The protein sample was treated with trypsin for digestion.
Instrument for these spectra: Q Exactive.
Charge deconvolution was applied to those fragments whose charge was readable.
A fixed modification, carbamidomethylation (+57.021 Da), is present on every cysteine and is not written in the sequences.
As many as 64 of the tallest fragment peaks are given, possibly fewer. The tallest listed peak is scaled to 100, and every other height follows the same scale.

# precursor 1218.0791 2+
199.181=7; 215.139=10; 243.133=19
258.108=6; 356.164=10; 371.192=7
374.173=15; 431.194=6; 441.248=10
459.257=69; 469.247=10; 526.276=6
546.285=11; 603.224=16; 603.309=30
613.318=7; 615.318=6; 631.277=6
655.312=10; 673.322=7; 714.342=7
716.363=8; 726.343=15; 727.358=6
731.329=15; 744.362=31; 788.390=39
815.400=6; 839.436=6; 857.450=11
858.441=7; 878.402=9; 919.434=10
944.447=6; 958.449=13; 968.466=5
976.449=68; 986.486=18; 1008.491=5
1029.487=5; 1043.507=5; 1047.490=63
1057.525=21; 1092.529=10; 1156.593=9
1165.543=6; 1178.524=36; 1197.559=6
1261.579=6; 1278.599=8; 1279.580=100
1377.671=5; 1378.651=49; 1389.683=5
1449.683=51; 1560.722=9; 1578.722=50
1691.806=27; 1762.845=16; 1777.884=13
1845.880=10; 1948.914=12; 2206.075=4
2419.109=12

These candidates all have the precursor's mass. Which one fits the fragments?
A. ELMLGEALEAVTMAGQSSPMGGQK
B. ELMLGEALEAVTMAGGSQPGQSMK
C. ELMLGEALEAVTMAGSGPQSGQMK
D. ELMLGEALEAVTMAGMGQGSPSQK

Option D. Matching the b and y ions to the spectrum gives 19 for A, 19 for B, 19 for C and 23 for D.

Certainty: very strong
Annotated peaks: 1279.580 y13; 459.257 y4; 976.449 y10; 1047.490 y11; 1449.683 y15; 1578.722 y16; 1378.651 y14; 788.390 y8; 1178.524 y12; 744.362 b7; 603.309 y6; 1691.806 y17; 1057.525 b10; 243.133 b2; 986.486 b9; 1762.845 y18; 726.343 b7-18; 374.173 b3; 958.449 y10-18; 1948.914 y20; 857.450 b8; 546.285 y5; 469.247 b4-18; 215.139 a2; 919.434 y9; 441.248 y4-18; 655.312 b6-18; 356.164 b3-18; 1560.722 y16-18; 1156.593 b11; 716.363 a7; 714.342 y7-17; 371.192 int LGEA; 673.322 b6; 839.436 b8-18; 431.194 int MLGE; 1261.579 y13-18; 258.108 int GEA; 526.276 b5-18; 968.466 b9-18; 1029.487 y11-18